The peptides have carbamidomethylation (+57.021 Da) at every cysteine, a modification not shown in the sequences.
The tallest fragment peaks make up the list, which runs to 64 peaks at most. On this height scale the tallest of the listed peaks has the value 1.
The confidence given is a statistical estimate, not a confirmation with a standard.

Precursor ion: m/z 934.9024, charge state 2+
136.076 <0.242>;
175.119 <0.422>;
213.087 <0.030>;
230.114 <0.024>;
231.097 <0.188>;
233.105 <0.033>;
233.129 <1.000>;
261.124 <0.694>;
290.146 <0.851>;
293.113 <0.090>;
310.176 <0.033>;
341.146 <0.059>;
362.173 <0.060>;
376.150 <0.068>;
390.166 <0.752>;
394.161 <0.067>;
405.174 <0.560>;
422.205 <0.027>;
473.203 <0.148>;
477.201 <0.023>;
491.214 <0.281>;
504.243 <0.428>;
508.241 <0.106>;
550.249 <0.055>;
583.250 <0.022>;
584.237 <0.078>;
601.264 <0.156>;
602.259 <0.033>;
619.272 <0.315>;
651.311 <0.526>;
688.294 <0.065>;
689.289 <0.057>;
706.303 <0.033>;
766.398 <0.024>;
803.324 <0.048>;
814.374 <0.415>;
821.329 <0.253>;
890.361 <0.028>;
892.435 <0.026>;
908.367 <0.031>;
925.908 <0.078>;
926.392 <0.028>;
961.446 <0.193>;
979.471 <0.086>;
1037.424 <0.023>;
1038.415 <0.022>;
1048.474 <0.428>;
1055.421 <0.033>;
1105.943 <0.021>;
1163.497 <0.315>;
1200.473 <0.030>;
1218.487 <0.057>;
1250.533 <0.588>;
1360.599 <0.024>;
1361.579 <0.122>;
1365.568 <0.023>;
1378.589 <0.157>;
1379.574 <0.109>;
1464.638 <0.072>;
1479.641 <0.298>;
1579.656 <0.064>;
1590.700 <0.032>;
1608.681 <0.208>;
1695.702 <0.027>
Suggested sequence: PYETQSDSFYFVDDR (prob. 0.99)
Molecular formula: C84H113N19O30
Theoretical neutral mass: 1867.7901 Da
Matched intensity: 92%
Bond coverage: 13 of 14
From protein: Protein unc-119 homolog A (UNC119, Q13432)
Position in protein: 211-225
Organism: Homo sapiens
Precursor neutral mass: 1867.790 Da
Fragment annotation:
* 233.129 = a2
* 290.146 = y2
* 390.166 = b3
* 261.124 = b2
* 1250.533 = y10
* 405.174 = y3
* 651.311 = y5
* 504.243 = y4
* 1048.474 = y8
* 175.119 = y1
* 814.374 = y6
* 619.272 = b5
* 1163.497 = y9
* 1479.641 = y12
* 491.214 = b4
* 821.329 = b7
* 136.076 = imm Y
* 1608.681 = y13
* 961.446 = y7
* 231.097 = internal ET
* 1378.589 = y11
* 601.264 = b5-H2O
* 473.203 = b4-H2O
* 1361.579 = y11-NH3
* 293.113 = internal YE
* 1464.638 = b12
* 376.150 = internal YET-H2O
* 394.161 = internal YET
* 688.294 = b6-H2O
* 1579.656 = b13
* 362.173 = a3
* 1218.487 = b10
* 803.324 = b7-H2O
* 706.303 = b6
* 1055.421 = b9
* 908.367 = b8
* 1200.473 = b10-H2O
* 213.087 = internal ET-H2O
* 926.392 = precursor-NH3(2+)
* 890.361 = b8-H2O
* 230.114 = internal TQ
* 1365.568 = b11
* 1037.424 = b9-H2O
* 477.201 = internal FVDD
* 1038.415 = b9-NH3

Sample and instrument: The sample was obtained from Homo sapiens. MS/MS fragmentation: HCD.